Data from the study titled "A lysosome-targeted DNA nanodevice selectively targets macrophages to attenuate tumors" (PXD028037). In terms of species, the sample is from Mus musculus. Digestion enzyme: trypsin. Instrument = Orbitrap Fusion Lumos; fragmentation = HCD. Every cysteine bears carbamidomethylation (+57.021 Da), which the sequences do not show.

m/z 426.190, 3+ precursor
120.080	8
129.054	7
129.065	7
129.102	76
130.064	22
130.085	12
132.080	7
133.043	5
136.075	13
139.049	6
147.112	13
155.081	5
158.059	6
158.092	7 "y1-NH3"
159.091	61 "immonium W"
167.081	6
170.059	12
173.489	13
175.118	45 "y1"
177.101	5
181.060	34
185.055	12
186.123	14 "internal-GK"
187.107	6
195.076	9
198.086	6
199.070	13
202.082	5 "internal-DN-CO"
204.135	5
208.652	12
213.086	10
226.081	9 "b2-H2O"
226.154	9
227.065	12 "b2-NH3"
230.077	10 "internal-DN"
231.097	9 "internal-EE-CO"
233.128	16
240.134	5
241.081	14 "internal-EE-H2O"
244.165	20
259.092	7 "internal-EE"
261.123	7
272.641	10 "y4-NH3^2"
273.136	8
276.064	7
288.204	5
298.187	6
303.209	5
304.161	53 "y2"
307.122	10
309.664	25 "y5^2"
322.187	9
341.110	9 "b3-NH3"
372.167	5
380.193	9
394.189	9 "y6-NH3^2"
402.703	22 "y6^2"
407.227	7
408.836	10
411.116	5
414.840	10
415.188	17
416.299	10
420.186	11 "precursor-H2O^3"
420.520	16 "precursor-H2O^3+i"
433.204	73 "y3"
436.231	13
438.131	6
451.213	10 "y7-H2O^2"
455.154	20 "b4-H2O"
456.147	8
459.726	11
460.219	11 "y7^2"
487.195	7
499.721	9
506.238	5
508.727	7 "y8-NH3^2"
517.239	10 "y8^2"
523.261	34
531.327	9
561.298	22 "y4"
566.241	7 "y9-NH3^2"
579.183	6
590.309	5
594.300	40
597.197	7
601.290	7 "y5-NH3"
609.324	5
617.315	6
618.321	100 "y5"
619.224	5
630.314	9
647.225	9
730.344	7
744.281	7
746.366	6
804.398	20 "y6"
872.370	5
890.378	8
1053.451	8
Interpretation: QDNN(deam)WGKEER
Probability correct: 50%
Runners-up: QDN(deam)NWGKEER - 45%
The doubt is over which residue is modified.
Source protein: Galectin-3 (Lgals3, P16110)
Position in protein: 191-200